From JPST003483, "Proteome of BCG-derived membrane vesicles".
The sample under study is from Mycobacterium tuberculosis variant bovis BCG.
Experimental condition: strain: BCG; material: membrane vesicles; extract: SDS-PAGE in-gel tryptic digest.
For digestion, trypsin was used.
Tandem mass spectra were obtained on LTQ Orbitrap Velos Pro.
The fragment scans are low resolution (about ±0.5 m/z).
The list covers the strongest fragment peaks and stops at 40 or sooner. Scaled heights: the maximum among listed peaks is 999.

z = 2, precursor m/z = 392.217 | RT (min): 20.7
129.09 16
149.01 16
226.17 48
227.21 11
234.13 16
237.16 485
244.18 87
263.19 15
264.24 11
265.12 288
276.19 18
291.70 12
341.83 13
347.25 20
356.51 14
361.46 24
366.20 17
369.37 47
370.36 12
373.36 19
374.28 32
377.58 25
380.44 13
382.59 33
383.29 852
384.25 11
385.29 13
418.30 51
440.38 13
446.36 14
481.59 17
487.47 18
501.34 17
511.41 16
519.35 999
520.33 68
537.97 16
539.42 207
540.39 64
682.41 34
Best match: TYTALSK, secure, 99%
PTMs: none
Elemental formula: C35H58N8O12
Monoisotopic mass: 782.4174 Da
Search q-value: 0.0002
Neutral mass: 782.419 Da
Order not fixed by the main ion series: A4-K7
Fragment assignments: a2 at 237.16; b2 at 265.12; precursor-H2O++ at 383.29; y4 at 418.30; y5 at 519.35; y5 isotope at 520.33; y6 at 682.41